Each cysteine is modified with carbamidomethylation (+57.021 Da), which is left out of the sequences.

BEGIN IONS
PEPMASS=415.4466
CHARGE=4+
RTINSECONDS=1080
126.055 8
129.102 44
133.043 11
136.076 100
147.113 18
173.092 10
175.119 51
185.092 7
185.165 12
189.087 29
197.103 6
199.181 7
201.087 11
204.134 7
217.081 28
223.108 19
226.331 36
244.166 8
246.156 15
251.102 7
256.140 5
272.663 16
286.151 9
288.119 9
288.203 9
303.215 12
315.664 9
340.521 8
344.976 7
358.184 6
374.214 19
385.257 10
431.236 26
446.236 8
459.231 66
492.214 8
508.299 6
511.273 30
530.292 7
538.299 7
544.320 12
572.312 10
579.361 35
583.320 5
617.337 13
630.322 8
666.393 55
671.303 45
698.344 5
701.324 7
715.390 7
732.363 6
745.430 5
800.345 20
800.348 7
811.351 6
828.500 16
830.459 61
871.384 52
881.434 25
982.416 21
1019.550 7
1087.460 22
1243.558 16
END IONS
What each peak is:
* 175.119 = y1
* 246.156 = y2
* 374.214 = y3
* 511.273 = y4
* 256.140 = y4++
* 671.303 = y5
* 800.348 = y6
* 871.384 = y7
* 1087.460 = y9
* 358.184 = b4
* 459.231 = b5
* 572.312 = b6
* 982.416 = y8-H2O
* 197.103 = b2-NH3
* 431.236 = a5
* 544.320 = a6
* 288.119 = internal SEA
* 133.043 = imm(C(cam))
Top hit: GRGSTISEAECHQAR (confident, 99%)
Mass error: -1.1 ppm
Bond coverage: 10 of 14
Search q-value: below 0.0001
Protein: PHD finger protein 24 (Phf24, A0A8I6GMB9)
Location: 306-320
Protein's organism: Rattus norvegicus
Precursor neutral mass: 1657.757 Da

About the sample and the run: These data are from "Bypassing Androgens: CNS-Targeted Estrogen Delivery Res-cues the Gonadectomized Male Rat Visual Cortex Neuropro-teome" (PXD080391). The sample originates from Rattus norvegicus. Experimental condition: strain: Brown Norway; material: visual cortex; treatment: orchiectomy. Digestion: trypsin. Instrument: Orbitrap Exploris 480.